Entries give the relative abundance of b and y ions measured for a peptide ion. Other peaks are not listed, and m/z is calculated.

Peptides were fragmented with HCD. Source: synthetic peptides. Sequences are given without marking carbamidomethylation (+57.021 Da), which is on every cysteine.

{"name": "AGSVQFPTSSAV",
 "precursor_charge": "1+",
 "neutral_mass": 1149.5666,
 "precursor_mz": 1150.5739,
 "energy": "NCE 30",
 "peaks": [[216.098, 4, "b3"], [315.166, 9, "b4"], [363.187, 4, "y4"], [443.225, 9, "b5"], [561.288, 100, "y6"], [590.293, 15, "b6"], [708.356, 32, "y7"], [962.458, 3, "b10"]]}

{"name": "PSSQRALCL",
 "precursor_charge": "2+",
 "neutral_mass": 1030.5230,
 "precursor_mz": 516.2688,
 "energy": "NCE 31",
 "peaks": [[132.102, 8, "y1"], [185.092, 16, "b2"], [292.133, 24, "y2"], [314.164, 3, "b6++"], [370.706, 6, "b7++"], [405.217, 7, "y3"], [450.721, 13, "b8++"], [556.284, 6, "b5"], [627.321, 9, "b6"], [632.355, 6, "y5"], [740.405, 28, "b7"], [760.413, 9, "y6"], [847.445, 57, "y7"], [900.436, 4, "b8"], [934.477, 100, "y8"]]}

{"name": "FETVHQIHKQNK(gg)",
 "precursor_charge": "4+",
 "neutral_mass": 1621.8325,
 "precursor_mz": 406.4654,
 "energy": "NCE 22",
 "peaks": [[261.156, 4, "y1"], [277.118, 58, "b2"], [307.650, 6, "b5++"], [331.503, 2, "b8+++"], [337.189, 1, "y7+++"], [371.680, 5, "b6++"], [374.201, 5, "b9+++"], [375.199, 2, "y2"], [378.166, 4, "b3"], [382.876, 13, "y8+++"], [384.709, 7, "y5++"], [415.899, 8, "y9+++"], [441.251, 4, "y6++"], [449.581, 100, "y10+++"], [492.595, 43, "y11+++"], [496.751, 7, "b8++"], [503.257, 2, "y3"], [505.281, 5, "y7++"], [560.799, 3, "b9++"], [573.810, 30, "y8++"], [614.293, 4, "b5"], [623.344, 5, "y9++"], [631.352, 2, "y4"], [673.868, 1, "y10++"], [742.352, 2, "b6"], [768.411, 2, "y5"]]}

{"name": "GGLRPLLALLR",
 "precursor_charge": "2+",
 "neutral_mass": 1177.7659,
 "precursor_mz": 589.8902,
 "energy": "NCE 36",
 "peaks": [[175.119, 52, "y1"], [228.134, 6, "b3"], [288.203, 3, "y2"], [354.232, 2, "b7++"], [384.235, 23, "b4"], [389.750, 7, "b8++"], [398.276, 7, "y7++"], [401.287, 3, "y3"], [446.292, 2, "b9++"], [472.324, 7, "y4"], [476.327, 4, "y8++"], [532.869, 2, "y9++"], [561.380, 2, "y10++"], [585.408, 10, "y5"], [594.372, 3, "b6"], [698.492, 6, "y6"], [707.456, 8, "b7"], [778.493, 38, "b8"], [795.545, 100, "y7"], [891.577, 32, "b9"], [1004.661, 17, "b10"]]}

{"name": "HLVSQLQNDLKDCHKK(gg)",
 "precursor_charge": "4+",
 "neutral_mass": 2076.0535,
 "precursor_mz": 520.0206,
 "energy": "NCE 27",
 "peaks": [[251.150, 20, "b2"], [261.156, 10, "y1"], [283.158, 4, "b5++"], [339.700, 11, "b6++"], [343.674, 10, "y4++"], [350.219, 14, "b3"], [389.251, 3, "y2"], [424.544, 2, "y9+++"], [437.251, 14, "b4"], [460.751, 2, "b8++"], [465.235, 6, "y6++"], [467.230, 5, "y10+++"], [504.924, 8, "y11+++"], [518.265, 2, "b9++"], [521.777, 18, "y7++"], [526.310, 2, "y3"], [565.309, 86, "b5"], [576.621, 2, "y13+++"], [579.290, 19, "y8++"], [606.309, 3, "b15+++"], [609.644, 2, "y14+++"], [636.312, 100, "y9++"], [647.339, 3, "y15+++"], [678.393, 25, "b6"], [686.340, 4, "y4"], [696.367, 10, "b12++"], [700.341, 54, "y10++"], [756.883, 25, "y11++"], [801.367, 6, "y5"], [806.452, 4, "b7"], [864.428, 4, "y13++"], [929.462, 4, "y6"]]}